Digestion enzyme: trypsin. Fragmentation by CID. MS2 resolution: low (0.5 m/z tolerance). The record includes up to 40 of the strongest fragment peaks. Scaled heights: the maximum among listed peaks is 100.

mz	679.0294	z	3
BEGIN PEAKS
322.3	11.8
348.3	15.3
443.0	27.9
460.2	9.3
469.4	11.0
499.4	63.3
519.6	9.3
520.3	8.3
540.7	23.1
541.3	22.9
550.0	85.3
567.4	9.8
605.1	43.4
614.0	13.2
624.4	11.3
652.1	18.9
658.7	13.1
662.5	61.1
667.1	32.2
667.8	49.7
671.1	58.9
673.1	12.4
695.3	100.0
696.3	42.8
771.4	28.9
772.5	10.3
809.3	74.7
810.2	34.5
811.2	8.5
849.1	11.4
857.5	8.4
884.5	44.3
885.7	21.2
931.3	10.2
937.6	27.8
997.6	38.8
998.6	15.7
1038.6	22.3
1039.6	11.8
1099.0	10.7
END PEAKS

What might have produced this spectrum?
[TMT6plex]-LELADLLTQNPEM[Oxidation]FR
Confidence: 99%

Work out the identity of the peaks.
y2: 322.3
y5^2: 348.3
y7-H2O^2: 460.2
y7^2: 469.4
b7^2: 499.4
y8^2: 519.6
b8^2: 550.0
y9-H2O^2 or b3-H2O: 567.4
b9-H2O^2: 605.1
b9^2: 614.0
b10^2: 671.1
p-H2O^3: 673.1
y5: 695.3
y5 iso1: 696.3
b5: 771.4
b5 iso1: 772.5
y6: 809.3
y6 iso1: 810.2
b13^2: 857.5
b6: 884.5
b6 iso1: 885.7
b14^2: 931.3
b7: 997.6
b7 iso1: 998.6
y8: 1038.6
y8 iso1: 1039.6

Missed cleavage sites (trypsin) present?
Zero.

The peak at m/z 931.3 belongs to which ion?
Peak at m/z 931.3, assigned b14^2: the first 14 residues (LELADLLTQNPEMF), charge 2+.